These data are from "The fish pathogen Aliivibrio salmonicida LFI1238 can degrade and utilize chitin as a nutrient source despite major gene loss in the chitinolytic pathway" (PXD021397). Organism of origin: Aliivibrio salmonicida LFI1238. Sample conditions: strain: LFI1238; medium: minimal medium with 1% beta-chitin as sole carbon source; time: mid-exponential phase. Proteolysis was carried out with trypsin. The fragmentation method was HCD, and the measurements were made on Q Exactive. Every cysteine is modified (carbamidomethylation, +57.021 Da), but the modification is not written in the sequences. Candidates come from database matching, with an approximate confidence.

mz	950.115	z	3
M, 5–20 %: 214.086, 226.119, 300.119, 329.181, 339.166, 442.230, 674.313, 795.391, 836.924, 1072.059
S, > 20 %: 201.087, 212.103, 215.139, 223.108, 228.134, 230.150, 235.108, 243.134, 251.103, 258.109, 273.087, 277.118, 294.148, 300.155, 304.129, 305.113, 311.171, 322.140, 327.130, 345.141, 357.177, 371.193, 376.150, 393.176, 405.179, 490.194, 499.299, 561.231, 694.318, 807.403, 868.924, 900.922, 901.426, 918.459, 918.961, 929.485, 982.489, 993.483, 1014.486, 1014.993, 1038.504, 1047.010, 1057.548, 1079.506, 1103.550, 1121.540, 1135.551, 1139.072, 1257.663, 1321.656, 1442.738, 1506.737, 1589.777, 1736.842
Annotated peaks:
- y(2), 294.148
- y(5), 694.318
- y(6), 807.403
- y(7), 993.483
- y(8), 1121.540
- y(10), 1321.656
- y(13), 1506.737
- y(15)²⁺, 900.922
- y(18)²⁺, 1014.486
- y(20)²⁺, 1135.551
- b(3), 258.109
- b(4), 345.141
- y(2)-CH4SO, 230.150
- y(2)-NH3, 277.118
- y(3)-H2O, 405.179
- y(7)-CH4SO, 929.485
- y(8)-CH4SO, 1057.548
- y(10)-CH4SO, 1257.663
- y(13)-CH4SO, 1442.738
- y(14)-CH4SO, 1589.777
- y(15)-CH4SO, 1736.842
- y(15)-CH4SO²⁺, 868.924
- y(18)-CH4SO²⁺, 982.489
- y(20)-CH4SO²⁺, 1103.550
- b(4)-H2O, 327.130
- b(5)-H2O, 490.194
- b(6)-H2O, 561.231
- b(7)-H2O, 674.313
- int GAV, 228.134
- int LEG, 300.155
- int ASY-H2O, 304.129
- int SIQ-H2O, 311.171
- int ASY, 322.140
- int SIQ, 329.181
- int EGAV, 357.177
- int ALEG, 371.193
- int ASYA, 393.176
- y(15)²⁺ M+1, 901.426
- y(18)²⁺ M+1, 1014.993
Potential peptides:
1) GEASYALEGAVFM(ox)GGASIQWLRDEM(ox)K (prob. 99%)
Modifications: oxidation on M13 and oxidation on M25; Share of listed intensity explained: 68%; Bond coverage: 12 of 25; Measured neutral mass: 2847.323 Da; Order taken from the database: G1-A3, Y5-A6, L7-E8, G9-V11, F12-M13, G14-A16, S17-I18, R22-E24, M25-K26